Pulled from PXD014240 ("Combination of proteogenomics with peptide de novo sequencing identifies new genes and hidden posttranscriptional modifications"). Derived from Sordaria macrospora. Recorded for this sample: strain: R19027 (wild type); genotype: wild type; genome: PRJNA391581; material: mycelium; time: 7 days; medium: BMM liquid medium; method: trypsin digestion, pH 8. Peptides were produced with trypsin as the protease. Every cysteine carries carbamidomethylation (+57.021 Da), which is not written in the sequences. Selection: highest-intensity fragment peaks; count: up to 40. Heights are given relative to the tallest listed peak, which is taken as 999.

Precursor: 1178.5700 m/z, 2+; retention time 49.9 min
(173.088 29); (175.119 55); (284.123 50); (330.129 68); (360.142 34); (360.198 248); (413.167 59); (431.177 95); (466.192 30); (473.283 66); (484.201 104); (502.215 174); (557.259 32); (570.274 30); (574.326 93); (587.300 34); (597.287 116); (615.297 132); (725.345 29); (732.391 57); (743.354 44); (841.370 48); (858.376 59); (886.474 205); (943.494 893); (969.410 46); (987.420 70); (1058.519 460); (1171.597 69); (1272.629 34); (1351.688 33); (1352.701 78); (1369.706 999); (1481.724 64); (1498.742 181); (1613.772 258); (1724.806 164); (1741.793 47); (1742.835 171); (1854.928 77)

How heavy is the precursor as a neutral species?
Computed: 2355.125 Da. Method: (m/z − 1.00728) × 2.

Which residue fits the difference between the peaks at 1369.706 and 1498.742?
With a residue mass of 129.043, glutamate (E) matches the gap of 129.036.

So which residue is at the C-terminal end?
Arginine (R).

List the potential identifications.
{"ATEEALQDEPTIDGPGGTTIGQR": 0.99}

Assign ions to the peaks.
175.119 -> y1, 284.123 -> b3-18, 330.129 -> EEA internal, 360.142 -> TEE internal, 360.198 -> y3, 413.167 -> b4-18, 431.177 -> b4, 473.283 -> y4, 484.201 -> b5-18, 502.215 -> b5, 574.326 -> y5, 587.300 -> a6, 597.287 -> b6-18, 615.297 -> b6, 725.345 -> b7-18, 732.391 -> y7, 743.354 -> b7, 858.376 -> b8, 886.474 -> y9, 943.494 -> y10, 969.410 -> b9-18, 987.420 -> b9, 1058.519 -> y11, 1171.597 -> y12, 1351.688 -> y14-18, 1369.706 -> y14, 1481.724 -> y15-17, 1498.742 -> y15, 1613.772 -> y16, 1724.806 -> y17-17, 1854.928 -> y18

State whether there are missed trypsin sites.
Zero missed sites.